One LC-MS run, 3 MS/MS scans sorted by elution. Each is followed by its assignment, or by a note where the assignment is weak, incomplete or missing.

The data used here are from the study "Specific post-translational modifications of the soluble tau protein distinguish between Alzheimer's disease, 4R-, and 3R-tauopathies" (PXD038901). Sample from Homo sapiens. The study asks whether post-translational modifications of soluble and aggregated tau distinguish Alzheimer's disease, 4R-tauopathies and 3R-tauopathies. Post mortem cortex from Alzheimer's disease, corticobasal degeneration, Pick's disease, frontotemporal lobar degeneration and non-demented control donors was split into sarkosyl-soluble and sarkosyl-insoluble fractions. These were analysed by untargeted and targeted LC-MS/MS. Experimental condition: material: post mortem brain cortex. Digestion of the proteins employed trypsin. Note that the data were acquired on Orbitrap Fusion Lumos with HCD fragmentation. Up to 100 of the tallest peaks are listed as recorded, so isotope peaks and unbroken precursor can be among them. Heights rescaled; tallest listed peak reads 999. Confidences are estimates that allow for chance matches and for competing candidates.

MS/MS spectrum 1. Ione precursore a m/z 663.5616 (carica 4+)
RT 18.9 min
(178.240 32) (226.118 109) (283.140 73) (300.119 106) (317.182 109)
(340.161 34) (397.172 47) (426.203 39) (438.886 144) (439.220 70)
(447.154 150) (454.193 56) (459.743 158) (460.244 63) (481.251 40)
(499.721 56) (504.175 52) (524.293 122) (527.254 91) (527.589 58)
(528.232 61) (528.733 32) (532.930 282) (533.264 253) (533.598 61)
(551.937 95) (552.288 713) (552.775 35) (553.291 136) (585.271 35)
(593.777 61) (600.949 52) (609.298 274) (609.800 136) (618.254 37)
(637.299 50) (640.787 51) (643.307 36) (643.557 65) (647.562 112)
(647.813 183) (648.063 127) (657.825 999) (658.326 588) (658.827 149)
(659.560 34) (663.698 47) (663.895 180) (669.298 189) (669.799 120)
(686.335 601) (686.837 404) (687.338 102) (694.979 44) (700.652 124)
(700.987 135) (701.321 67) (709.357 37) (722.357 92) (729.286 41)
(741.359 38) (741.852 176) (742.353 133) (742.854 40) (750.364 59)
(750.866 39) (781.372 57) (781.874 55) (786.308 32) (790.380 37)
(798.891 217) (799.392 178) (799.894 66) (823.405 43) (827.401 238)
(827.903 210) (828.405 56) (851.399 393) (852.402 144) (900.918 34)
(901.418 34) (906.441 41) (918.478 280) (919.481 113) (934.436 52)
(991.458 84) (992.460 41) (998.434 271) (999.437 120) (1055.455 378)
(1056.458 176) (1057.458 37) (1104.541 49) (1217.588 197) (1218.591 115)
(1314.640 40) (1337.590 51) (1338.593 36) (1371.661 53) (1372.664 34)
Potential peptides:
1. RGPP[Oxidation]GAP[Oxidation]GEM[Oxidation]GPQGPP[Oxidation]GEP[Oxidation]GFRGAP[Oxidation]GK | 70%
Peak labels: 657.825 y13^2, 552.288 b6, 686.335 y14^2, 658.326 y13^2+i, 686.837 y14^2+i, 851.399 b9, 1055.455 b11, 532.930 y16^3, 918.478 y9, 609.298 y12^2, 998.434 b10, 533.264 y16^3+i, 827.401 y17^2, 798.891 y16^2, 827.903 y17^2+i, 1217.588 y12, 669.298 b14^2, 647.813 parent-64^4+i, 799.392 y16^2+i, 741.852 y15-17^2, 1056.458 b11+i, 459.743 y9^2, 447.154 internal-P[Oxidation]GEM[Oxidation], 658.827 y13^2+2i, 438.886 y13^3, 852.402 b9+i, 609.800 y12^2+i, 553.291 b6+i, 700.987 y21^3+i, 742.353 y15-17^2+i, 648.063 parent-64^4+2i, 700.652 y21^3, 524.293 a6, 999.437 b10+i, 669.799 b14^2+i, 1218.591 y12+i, 919.481 y9+i, 647.562 parent-64^4, 317.182 y3, 226.118 internal-PQ, 300.119 internal-P[Oxidation]GE, 687.338 y14^2+2i, 551.937 y17^3, 722.357 b8, 991.458 b11-64, 283.140 internal-GPQ, 439.220 y13^3+i, 701.321 y21^3+2i, 799.894 y16^2+2i, 460.244 y9^2+i, 528.232 b11^2, 533.598 y16^3+2i, 750.364 y15^2, 499.721 b10^2, 828.405 y17^2+2i, 1371.661 y14, 934.436 b10-64, 600.949 y18^3, 504.175 internal-P[Oxidation]GEM[Oxidation]G, 1337.590 b14, 640.787 b13^2, 1104.541 y11, 397.172 internal-PP[Oxidation]GE, 823.405 a9, 992.460 b11-64+i, 742.854 y15-17^2+2i, 481.251 b5, 1314.640 y13, 750.866 y15^2+i, 426.203 b9^2, 741.359 y15-18^2, 1057.458 b11+2i, 790.380 y16-17^2, 1338.593 b14+i, 552.775 y11^2, 340.161 internal-GPQG, 900.918 y18^2, 901.418 y18^2+i, 1372.664 y14+i, 528.733 b11^2+i

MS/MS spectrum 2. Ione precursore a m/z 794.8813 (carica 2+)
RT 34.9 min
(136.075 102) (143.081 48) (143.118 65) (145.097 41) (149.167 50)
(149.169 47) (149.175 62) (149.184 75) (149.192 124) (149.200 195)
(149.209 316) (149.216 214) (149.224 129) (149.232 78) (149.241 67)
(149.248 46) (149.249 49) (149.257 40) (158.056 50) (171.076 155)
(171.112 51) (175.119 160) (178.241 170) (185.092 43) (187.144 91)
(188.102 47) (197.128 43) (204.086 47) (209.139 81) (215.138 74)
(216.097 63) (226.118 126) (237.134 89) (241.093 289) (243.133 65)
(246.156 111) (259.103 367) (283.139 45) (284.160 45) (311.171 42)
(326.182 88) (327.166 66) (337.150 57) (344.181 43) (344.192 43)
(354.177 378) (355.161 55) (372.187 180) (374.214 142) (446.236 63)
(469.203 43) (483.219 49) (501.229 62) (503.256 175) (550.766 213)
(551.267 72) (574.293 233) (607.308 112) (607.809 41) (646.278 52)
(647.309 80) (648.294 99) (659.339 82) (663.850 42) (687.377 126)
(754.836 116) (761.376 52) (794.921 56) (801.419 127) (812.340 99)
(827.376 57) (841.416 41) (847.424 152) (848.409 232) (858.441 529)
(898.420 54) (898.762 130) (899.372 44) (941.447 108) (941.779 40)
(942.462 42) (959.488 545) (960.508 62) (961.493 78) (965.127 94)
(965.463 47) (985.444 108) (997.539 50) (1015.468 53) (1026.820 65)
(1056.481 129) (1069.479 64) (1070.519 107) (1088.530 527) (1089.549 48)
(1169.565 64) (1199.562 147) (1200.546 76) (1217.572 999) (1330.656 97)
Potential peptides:
1. [Carbamyl]-NTIEETGNLAEQAR | 85%
Peak labels: 1217.572 y11, 959.488 y9, 858.441 y8, 1088.530 y10, 354.177 b3-18, 259.103 b2, 241.093 b2-18, 574.293 y5, 372.187 b3, 503.256 y4, 175.119 y1, 1199.562 y11-18, 374.214 y3, 801.419 y7, 687.377 y6, 246.156 y2, 1070.519 y10-18, 1330.656 y12, 187.144 internal-TI-28, 1200.546 y11-17, 215.138 internal-TI, 243.133 internal-IE, 1069.479 b10-17, 501.229 b4, 355.161 b3-17, 1015.468 b9, 158.056 b1, 483.219 b4-18, 344.192 a3, 197.128 internal-TI-18, 344.181 internal-TIE, 841.416 y8-17

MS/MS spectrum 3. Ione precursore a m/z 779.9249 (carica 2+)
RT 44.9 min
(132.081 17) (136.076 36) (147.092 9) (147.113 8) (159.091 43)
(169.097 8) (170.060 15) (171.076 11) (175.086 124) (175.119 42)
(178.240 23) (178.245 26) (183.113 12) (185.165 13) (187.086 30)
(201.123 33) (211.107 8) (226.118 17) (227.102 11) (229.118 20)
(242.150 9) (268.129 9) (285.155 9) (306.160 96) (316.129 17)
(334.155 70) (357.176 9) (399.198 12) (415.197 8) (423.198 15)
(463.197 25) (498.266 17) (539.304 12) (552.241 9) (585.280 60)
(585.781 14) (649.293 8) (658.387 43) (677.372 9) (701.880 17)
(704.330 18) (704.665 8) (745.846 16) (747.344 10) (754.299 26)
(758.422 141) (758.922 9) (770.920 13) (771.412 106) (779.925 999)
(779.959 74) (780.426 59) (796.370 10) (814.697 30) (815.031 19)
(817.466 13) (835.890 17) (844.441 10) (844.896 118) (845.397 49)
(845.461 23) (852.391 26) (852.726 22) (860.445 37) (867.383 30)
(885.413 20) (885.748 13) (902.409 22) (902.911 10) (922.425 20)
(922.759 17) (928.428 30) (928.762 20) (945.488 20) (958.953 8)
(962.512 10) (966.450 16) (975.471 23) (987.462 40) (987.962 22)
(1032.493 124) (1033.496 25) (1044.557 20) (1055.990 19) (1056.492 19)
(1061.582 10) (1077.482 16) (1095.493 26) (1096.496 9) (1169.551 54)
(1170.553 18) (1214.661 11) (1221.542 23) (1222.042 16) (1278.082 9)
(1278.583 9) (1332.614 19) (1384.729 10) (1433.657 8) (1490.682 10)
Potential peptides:
1. [Carbamyl]-IQNVVTSFAPQRR | 40%
Peak labels: 779.925 parent^2, 771.412 parent-17^2, 780.426 parent^2+i, 175.119 y1, 945.488 y8-17, 1044.557 y9-17, 701.880 y12^2, 498.266 b4, 770.920 parent-18^2, 399.198 b3, 539.304 y4-17, 1061.582 y9, 1384.729 b12, 844.441 y7-17, 962.512 y8, 285.155 b2, 268.129 b2-17